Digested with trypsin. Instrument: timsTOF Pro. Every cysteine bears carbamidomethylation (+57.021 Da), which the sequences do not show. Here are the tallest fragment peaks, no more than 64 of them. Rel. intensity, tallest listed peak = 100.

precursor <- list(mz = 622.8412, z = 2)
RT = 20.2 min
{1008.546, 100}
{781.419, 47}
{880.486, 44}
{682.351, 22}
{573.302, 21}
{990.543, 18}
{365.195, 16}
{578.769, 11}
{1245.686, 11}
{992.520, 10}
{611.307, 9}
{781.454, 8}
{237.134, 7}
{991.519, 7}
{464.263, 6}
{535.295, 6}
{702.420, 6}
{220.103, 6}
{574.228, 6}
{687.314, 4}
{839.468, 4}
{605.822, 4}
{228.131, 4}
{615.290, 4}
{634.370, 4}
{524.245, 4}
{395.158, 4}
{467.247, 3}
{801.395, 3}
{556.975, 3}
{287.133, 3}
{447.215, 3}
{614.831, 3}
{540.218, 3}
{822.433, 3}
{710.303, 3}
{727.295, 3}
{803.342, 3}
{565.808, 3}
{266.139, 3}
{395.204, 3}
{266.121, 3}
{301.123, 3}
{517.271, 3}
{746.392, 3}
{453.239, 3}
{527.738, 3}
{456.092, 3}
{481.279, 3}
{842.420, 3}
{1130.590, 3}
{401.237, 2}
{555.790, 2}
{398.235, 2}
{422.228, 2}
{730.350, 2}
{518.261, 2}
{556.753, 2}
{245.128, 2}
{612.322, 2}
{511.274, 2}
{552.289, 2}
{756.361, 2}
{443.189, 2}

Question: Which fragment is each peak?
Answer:
611.307	y(5)
682.351	y(6) +A
781.419	y(7) +V
880.486	y(8) +V
1008.546	y(9) +Q
573.302	y(10)^2 +H
237.134	b(2) +VH
365.195	b(3) +Q
464.263	b(4) +V
634.370	b(6) +VA
822.433	b(8) +TS
990.543	y(9)-H2O
991.519	y(9)-NH3
453.239	b(9)-H2O^2

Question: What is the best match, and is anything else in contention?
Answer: VHQVVATSTFR
P(correct): 99%

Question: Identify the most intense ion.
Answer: Assignment for m/z 1008.546: y(9), i.e. the last 9 residues (QVVATSTFR), charge 1+.

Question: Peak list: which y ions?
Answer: y5, y6, y7, y8, y9 and y10.